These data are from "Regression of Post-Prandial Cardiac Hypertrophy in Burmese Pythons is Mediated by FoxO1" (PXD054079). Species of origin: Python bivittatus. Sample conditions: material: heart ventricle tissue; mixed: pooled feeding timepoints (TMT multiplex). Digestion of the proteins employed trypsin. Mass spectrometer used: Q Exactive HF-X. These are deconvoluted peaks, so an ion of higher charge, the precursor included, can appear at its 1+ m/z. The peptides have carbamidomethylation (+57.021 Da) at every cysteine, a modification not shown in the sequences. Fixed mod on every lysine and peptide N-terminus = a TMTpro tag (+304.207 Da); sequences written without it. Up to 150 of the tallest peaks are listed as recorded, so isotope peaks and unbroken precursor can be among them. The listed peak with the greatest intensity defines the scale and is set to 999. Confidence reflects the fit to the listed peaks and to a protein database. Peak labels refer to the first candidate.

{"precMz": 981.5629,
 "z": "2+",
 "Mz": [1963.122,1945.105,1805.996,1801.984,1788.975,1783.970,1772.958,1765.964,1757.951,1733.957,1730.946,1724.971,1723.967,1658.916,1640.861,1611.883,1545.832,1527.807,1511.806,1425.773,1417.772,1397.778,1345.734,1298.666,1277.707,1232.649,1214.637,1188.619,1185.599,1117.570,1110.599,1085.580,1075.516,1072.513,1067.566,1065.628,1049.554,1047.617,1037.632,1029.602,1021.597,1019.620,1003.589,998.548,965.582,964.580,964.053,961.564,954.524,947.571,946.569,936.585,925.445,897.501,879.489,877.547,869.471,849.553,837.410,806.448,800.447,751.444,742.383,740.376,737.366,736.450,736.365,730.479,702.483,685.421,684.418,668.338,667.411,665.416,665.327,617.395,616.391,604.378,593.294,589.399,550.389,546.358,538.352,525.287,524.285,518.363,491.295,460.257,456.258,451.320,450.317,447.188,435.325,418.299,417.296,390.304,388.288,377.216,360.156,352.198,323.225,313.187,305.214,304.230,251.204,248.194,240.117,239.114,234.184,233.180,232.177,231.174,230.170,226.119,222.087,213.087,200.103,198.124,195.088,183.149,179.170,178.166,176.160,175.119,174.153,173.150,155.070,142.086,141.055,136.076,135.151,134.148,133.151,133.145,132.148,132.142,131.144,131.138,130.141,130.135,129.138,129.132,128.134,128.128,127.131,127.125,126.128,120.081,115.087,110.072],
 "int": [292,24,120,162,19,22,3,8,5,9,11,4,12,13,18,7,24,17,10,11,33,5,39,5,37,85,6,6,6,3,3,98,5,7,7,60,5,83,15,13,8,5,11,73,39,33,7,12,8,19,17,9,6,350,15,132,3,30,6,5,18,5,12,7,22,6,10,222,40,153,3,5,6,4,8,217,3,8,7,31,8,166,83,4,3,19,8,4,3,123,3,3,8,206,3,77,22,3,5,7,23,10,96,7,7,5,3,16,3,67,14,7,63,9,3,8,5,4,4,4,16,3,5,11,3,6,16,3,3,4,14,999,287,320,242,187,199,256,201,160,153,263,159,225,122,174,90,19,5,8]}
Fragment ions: 120.08: F immonium | 126.13: reporter | 127.13: reporter | 127.13: reporter | 128.13: reporter | 128.13: reporter | 129.13: reporter | 129.14: reporter | 130.14: reporter | 130.14: reporter | 131.14: reporter | 131.14: reporter | 132.14: reporter | 132.15: reporter | 133.15: reporter | 133.15: reporter | 134.15: reporter | 135.15: reporter | 200.10: int. QA | 213.09: int. PD | 305.21: cleaved tag | 313.19: int. QAL | 360.16: int. PDF | 390.30: a1+ | 418.30: b1+ | 447.19: int. PDFS | 451.32: y1+ | 460.26: int. QALF | 518.36: a2+ | 538.35: y2+ | 546.36: b2+ | 589.40: a3+ | 617.40: b3+ | 667.41: y3-H2O+ | 685.42: y3+ | 702.48: a4+ | 730.48: b4+ | 800.45: y4+ | 849.55: a5+ | 877.55: b5+ | 879.49: y5-H2O+ | 897.50: y5+ | 936.59: a6+ | 946.57: b6-H2O+ | 947.57: b6-H2O+ iso1 | 964.58: b6+ | 965.58: b6+ iso1 | 998.55: y6+ | 1037.63: a7+ | 1047.62: b7-H2O+ | 1065.63: b7+ | 1067.57: y7-H2O+ | 1085.58: y7+ | 1214.64: y8-H2O+ | 1232.65: y8+ | 1277.71: b9+ | 1345.73: y9+ | 1511.81: b11+ | 1527.81: y11-NH3+
Potential peptides:
1. LQALFSTPDFSK - 99%
Elemental formula: C79[13C]14H146N16[15N]4O25
Calculated mass: 1961.1119 Da
Precursor mass error: -0.3 ppm
Intensity explained: 83%
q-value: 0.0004
Source protein: Pigment epithelium-derived factor (SERPINF1, A0A9F2REC2)
Protein positions: 333-344
Protein's organism: Python bivittatus